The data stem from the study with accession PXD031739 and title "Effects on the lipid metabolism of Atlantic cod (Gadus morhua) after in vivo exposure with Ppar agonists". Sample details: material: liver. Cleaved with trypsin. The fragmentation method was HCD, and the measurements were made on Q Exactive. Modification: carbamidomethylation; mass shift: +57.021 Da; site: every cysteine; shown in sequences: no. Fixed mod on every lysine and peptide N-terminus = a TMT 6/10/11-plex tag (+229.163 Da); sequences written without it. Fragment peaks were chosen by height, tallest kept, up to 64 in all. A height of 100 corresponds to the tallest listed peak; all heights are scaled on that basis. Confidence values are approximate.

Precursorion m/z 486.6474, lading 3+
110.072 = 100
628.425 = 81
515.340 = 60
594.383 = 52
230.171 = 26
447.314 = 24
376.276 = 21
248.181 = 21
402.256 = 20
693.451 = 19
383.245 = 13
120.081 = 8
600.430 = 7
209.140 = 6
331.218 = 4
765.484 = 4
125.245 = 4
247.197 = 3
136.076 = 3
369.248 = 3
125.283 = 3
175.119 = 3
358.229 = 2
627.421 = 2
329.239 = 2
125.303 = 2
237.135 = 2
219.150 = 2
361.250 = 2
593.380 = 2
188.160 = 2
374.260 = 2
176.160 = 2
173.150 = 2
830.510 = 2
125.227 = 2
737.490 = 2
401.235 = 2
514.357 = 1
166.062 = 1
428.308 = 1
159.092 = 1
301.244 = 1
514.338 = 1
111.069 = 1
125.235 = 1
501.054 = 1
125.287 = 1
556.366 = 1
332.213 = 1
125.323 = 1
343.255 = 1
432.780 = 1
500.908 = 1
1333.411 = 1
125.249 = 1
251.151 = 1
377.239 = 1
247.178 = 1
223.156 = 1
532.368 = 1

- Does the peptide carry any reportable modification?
  No, none to report.

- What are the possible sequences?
  1) TALLHVFAK, probability 0.99

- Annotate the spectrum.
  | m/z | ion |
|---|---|
| 376.28 | y1 |
| 447.31 | y2 |
| 594.38 | y3 |
| 693.45 | y4 |
| 830.51 | y5 |
| 331.22 | b1 |
| 402.26 | b2 |
| 515.34 | b3 |
| 628.43 | b4 |
| 765.48 | b5 |
| 383.25 | b5^2 |
| 432.78 | b6^2 |
| 374.26 | a2 |
| 600.43 | a4 |
| 737.49 | a5 |
| 209.14 | internal-HV-CO |
| 223.16 | internal-LH-CO |
| 237.14 | internal-HV |
| 251.15 | internal-LH |
| 110.07 | imm H |
| 120.08 | imm F |
| 230.17 | cleaved tag |

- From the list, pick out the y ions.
  y1, y2, y3, y4 and y5.

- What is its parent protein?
  Rho-related GTP-binding protein RhoE (RND3, A0A8C5A794), residues 37 to 45; number of other genes with the same peptide: 2.